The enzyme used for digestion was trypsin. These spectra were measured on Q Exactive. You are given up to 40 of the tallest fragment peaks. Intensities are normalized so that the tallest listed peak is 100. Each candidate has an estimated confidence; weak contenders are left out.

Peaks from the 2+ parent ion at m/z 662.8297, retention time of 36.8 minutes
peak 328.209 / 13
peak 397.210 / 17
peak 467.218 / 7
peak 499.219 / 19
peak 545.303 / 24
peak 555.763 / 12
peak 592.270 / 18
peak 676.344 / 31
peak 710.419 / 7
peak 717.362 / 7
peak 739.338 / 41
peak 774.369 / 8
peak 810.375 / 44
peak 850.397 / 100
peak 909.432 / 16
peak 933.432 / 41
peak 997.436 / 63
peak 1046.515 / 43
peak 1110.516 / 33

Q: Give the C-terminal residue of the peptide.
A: R, arginine.

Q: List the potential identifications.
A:
* TLLM(+15.99)C(+71.04)MGEALR [0.90]

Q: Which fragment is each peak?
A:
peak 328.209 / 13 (n/a)
peak 397.210 / 17 (n/a)
peak 467.218 / 7 (y8-CH4SO++)
peak 499.219 / 19 (y8++)
peak 545.303 / 24 (y5)
peak 555.763 / 12 (y9++)
peak 592.270 / 18 (n/a)
peak 676.344 / 31 (y6)
peak 710.419 / 7 (n/a)
peak 717.362 / 7 (n/a)
peak 739.338 / 41 (n/a)
peak 774.369 / 8 (n/a)
peak 810.375 / 44 (n/a)
peak 850.397 / 100 (y7)
peak 909.432 / 16 (n/a)
peak 933.432 / 41 (y8-CH4SO)
peak 997.436 / 63 (y8)
peak 1046.515 / 43 (y9-CH4SO)
peak 1110.516 / 33 (y9)

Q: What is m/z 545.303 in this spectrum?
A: The peak at m/z 545.303 belongs to y5, i.e. the last 5 residues (GEALR), charge 1+.

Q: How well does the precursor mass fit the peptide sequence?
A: From the calculated m/z, 662.8247, an error of +7.5 ppm follows.

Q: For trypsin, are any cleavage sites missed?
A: No.